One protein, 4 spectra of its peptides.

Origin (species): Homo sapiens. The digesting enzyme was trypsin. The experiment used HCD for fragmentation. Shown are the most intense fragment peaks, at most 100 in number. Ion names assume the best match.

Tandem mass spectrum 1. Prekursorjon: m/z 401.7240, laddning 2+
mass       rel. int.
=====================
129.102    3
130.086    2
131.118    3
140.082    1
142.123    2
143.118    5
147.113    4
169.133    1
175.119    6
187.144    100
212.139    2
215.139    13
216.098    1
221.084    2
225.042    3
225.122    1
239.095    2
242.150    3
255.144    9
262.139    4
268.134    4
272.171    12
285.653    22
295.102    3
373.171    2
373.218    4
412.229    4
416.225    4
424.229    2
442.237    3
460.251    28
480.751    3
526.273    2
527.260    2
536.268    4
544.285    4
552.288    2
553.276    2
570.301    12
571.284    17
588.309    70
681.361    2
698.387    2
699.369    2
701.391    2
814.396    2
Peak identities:
mz,ion
175.119,y1
187.144,a2
215.139,b2
216.098,internal-QS
242.150,internal-LQ
255.144,y2-NH3
272.171,y2
285.653,y5-H2O++
373.218,y3
442.237,y4-H2O
460.251,y4
570.301,y5-H2O
571.284,y5-NH3
588.309,y5
701.391,y6
Peptide matches:
- TLQSTPR	99%

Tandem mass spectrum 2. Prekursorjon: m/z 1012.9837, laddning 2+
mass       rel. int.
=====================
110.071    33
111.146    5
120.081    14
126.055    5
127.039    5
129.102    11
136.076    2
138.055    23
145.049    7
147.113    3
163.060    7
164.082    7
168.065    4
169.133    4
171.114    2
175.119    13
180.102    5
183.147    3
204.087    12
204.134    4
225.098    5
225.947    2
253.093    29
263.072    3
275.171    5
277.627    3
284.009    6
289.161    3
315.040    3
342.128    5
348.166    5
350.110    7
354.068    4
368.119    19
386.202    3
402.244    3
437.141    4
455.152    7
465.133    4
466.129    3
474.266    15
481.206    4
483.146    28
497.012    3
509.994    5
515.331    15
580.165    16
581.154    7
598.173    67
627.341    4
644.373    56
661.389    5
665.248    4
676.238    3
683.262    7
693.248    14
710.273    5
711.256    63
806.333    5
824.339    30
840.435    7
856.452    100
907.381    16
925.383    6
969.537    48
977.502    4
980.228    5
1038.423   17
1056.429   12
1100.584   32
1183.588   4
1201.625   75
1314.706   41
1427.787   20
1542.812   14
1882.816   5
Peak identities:
mz,ion
110.071,imm. H
175.119,y1
225.098,internal-DH-CO
253.093,internal-DH
289.161,y2
342.128,internal-PDE
368.119,internal-DDH
402.244,y3
455.152,a4
465.133,b4-H2O
481.206,internal-DHDL
483.146,b4
515.331,y4
580.165,b5-H2O
581.154,b5-NH3
598.173,b5
627.341,y5-NH3
644.373,y5
683.262,a6
693.248,b6-H2O
711.256,b6
806.333,b7-H2O
824.339,b7
840.435,y14++
856.452,y7
907.381,b8-H2O
925.383,b8
969.537,y8
1038.423,b9-H2O
1056.429,b9
1100.584,y9
1201.625,y10
1314.706,y11
1427.787,y12
1542.812,y13
Peptide matches:
- N[Deamidated]DDHDLLTMLPDEILNR	99%

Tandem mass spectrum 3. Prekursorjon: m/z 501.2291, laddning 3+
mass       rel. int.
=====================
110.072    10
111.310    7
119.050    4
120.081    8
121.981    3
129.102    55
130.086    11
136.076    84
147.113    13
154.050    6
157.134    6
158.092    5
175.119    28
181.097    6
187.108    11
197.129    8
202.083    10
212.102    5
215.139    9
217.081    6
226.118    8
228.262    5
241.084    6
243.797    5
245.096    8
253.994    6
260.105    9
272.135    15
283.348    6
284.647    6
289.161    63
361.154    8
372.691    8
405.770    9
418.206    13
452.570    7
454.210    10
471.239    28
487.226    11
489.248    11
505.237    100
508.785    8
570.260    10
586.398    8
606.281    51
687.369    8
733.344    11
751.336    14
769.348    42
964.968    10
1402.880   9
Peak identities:
mz,ion
136.076,imm. Y
158.092,y1-NH3
175.119,y1
217.081,internal-SE
245.096,internal-PM[Oxidation]
260.105,internal-MQ
272.135,y2-NH3
284.647,b5-H2O++
289.161,y2
361.154,internal-MQT
418.206,y3
471.239,b4-H2O
487.226,y4-H2O
489.248,b4
505.237,y4
606.281,y5
733.344,b6
751.336,y6-H2O
769.348,y6
Peptide matches:
- KMQTPM[Oxidation]YTSENR	99%

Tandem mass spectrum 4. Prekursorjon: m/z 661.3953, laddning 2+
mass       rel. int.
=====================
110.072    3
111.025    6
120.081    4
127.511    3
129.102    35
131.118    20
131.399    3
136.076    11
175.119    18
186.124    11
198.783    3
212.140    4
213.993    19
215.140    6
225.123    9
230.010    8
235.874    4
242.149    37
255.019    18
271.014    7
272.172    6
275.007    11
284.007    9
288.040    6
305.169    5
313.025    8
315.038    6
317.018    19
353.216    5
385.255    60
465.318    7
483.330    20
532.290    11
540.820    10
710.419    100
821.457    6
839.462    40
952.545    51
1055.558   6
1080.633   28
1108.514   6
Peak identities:
mz,ion
175.119,y1
225.123,b2-NH3
242.149,b2
272.172,y2
353.216,b3-NH3
385.255,y3
465.318,b4-H2O
483.330,b4
540.820,y9++
710.419,y6
821.457,y7-H2O
839.462,y7
952.545,y8
1080.633,y9
Peptide matches:
- LQKLEPIDLPR	99%

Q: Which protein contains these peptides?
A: Factor associated with metabolism and energy (CCDC198, Q9NVL8).

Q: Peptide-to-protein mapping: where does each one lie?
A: LQKLEPIDLPR (101-111), KMQTPMYTSENR (137-148), TLQSTPR (193-199), NDDHDLLTMLPDEILNR (200-216).

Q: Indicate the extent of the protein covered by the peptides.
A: Covered: 47 of 296 residues = 16%.